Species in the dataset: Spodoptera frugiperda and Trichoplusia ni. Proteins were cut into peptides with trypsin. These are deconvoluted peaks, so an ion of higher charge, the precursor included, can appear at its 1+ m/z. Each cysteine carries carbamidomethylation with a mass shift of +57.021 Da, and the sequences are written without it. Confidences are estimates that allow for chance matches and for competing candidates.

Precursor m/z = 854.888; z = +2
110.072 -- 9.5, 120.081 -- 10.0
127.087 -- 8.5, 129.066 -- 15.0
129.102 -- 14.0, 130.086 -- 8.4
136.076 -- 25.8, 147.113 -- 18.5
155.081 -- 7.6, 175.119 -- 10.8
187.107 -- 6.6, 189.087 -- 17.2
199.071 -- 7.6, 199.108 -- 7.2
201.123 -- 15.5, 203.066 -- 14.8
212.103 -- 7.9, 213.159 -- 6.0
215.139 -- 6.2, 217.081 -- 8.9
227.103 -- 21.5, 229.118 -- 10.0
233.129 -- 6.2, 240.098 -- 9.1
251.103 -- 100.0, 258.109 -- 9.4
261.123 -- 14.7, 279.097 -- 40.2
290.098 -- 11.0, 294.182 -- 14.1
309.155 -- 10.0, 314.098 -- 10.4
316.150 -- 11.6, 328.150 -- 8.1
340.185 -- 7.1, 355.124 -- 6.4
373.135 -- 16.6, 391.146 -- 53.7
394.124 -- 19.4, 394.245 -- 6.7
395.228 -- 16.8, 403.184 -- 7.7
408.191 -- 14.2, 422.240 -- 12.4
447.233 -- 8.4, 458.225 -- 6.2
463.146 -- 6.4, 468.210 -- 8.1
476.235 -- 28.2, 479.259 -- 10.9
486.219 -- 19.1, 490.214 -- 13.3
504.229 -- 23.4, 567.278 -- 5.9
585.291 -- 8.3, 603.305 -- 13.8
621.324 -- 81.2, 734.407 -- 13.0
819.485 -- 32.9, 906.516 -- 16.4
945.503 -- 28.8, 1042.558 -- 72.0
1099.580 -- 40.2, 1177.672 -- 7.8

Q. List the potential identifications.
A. DYDSEGPPNLPETFK
Estimated confidence: secure
Could also be: -

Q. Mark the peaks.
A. 120.08 -> immonium F, 127.09 -> int. GP-CO, 129.10 -> y1-H2O, 130.09 -> y1-NH3, 136.08 -> immonium Y, 147.11 -> y1, 155.08 -> int. GP, 189.09 -> int. SE-CO, 199.07 -> int. SE-H2O, 199.11 -> int. PE-CO, 203.07 -> int. DS, 212.10 -> int. PN, 217.08 -> int. SE, 227.10 -> int. PE, 251.10 -> a2, 279.10 -> b2, 294.18 -> y2, 309.16 -> int. PPN, 328.15 -> int. PET, 340.19 -> int. LPE, 394.12 -> b3, 395.23 -> y3, 422.24 -> int. PPNL, 463.15 -> b4-H2O, 621.32 -> y5, 734.41 -> y6, 945.50 -> y8, 1042.56 -> y9, 1099.58 -> y10

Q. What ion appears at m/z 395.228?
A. It is y3 at m/z 395.228: the last 3 residues (TFK), charge 1+.

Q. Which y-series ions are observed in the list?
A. y1, y2, y3, y5, y6, y8, y9 and y10.